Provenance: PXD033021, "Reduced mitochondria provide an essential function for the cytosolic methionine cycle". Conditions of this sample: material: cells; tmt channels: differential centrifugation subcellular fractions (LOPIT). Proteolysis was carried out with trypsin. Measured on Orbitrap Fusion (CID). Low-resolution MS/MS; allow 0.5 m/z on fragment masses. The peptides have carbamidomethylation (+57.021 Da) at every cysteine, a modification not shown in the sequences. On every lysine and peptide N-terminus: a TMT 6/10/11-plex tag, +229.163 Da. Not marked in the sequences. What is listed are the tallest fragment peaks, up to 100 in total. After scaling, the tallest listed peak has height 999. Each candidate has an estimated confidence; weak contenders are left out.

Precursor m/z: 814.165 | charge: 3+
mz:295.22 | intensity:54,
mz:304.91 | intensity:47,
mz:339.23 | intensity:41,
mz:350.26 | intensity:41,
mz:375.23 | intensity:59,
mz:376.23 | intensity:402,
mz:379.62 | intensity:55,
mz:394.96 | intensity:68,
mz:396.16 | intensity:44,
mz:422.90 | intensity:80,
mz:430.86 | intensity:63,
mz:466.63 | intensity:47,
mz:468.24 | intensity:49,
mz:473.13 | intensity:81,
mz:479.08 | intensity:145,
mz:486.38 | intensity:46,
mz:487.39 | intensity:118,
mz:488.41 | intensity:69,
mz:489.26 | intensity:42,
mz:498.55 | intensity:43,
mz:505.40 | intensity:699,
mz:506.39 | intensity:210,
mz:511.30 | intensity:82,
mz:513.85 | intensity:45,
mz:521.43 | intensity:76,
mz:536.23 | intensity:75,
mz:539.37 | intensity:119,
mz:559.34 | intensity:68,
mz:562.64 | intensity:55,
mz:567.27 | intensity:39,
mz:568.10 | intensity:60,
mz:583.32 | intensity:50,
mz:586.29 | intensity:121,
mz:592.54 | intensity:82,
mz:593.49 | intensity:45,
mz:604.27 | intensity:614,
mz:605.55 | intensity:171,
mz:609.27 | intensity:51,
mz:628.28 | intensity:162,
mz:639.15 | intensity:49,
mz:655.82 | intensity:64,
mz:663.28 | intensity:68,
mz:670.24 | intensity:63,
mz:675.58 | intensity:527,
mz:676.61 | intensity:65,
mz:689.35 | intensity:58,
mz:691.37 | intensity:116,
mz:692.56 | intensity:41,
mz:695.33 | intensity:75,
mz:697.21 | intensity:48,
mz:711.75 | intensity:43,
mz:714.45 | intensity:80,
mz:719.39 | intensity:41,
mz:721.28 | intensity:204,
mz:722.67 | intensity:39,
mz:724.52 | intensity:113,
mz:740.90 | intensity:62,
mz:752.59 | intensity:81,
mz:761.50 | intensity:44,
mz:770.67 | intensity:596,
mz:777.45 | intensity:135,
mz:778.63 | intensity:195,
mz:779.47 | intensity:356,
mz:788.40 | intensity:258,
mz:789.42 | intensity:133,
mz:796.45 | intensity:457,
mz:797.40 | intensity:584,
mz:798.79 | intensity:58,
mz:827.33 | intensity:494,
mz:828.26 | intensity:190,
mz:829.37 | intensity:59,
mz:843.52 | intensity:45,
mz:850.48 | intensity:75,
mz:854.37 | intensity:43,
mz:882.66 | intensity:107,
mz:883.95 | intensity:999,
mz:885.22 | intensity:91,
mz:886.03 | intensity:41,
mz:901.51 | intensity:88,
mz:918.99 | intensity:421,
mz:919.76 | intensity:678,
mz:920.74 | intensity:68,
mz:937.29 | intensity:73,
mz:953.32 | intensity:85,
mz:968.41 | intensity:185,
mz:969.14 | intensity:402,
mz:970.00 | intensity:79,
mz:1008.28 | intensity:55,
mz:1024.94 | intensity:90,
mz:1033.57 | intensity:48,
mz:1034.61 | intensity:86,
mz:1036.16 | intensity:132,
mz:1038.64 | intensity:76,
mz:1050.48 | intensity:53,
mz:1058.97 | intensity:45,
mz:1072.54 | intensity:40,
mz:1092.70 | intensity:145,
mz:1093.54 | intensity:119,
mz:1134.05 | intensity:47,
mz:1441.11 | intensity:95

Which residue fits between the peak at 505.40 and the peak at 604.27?
Subtraction gives 98.87, which matches the residue mass of valine (V) (99.07).

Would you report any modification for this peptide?
None.

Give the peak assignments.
{"y1+": 376.23, "b3+": 487.39, "y2+": 505.40, "y2+ M+1": 506.39, "y3-H2O+": 586.29, "b10++": 592.54, "y3+": 604.27, "b11++": 628.28, "y4+": 675.58, "y4+ M+1": 676.61, "b13++": 721.28, "b14++": 770.67, "y5+": 788.40, "y5+ M+1": 789.42, "b15++": 827.33, "b7+": 843.52, "y15-H2O++": 882.66, "b16++": 883.95, "y6+": 901.51, "b17++": 918.99, "b18++ or y17-H2O++": 968.41}

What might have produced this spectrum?
LGSTALAIQVAEGVLLAVEK
Match confidence: firm

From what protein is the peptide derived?
Proteasome subunit alpha type (PAPYR_3593, A0ABQ8US79), residues 33 to 52.

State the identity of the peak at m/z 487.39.
The m/z 487.39 peak is b3+, meaning the first 3 residues (LGS), charge 1+.

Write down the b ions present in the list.
b3, b7, b10, b11, b13, b14, b15, b16 and b17.

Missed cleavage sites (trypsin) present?
No, none.